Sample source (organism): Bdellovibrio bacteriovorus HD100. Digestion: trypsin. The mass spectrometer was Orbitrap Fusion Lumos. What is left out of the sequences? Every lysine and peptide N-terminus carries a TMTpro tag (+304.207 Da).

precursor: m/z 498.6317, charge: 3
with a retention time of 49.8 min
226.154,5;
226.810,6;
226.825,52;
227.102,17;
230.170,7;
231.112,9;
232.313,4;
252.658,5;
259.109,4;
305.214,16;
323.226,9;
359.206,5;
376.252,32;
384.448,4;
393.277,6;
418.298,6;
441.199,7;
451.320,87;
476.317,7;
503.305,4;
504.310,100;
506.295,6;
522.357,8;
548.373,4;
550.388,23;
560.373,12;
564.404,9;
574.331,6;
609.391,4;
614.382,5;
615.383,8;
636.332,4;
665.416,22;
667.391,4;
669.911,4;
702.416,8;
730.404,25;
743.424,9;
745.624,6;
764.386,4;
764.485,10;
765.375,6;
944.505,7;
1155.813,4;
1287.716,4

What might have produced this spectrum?
AQPEVDVK
Probability correct: 99%

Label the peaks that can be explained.
y1 at 451.320; y2 at 550.388; y3 at 665.416; y4 at 764.485; b1 at 376.252; b2 at 504.310; b4 at 730.404; b6 at 944.505; a2 at 476.317; a4 at 702.416; int PE at 227.102; int PEVD at 441.199; intact tag at 305.214

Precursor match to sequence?
The computed m/z is 498.6322; the error is therefore -0.9 ppm.

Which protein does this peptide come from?
Uncharacterized protein (Bd0739, Q6MPV1), residues 225 to 232.

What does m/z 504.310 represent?
The peak at m/z 504.310 belongs to b2, i.e. the first 2 residues (AQ), charge 1+.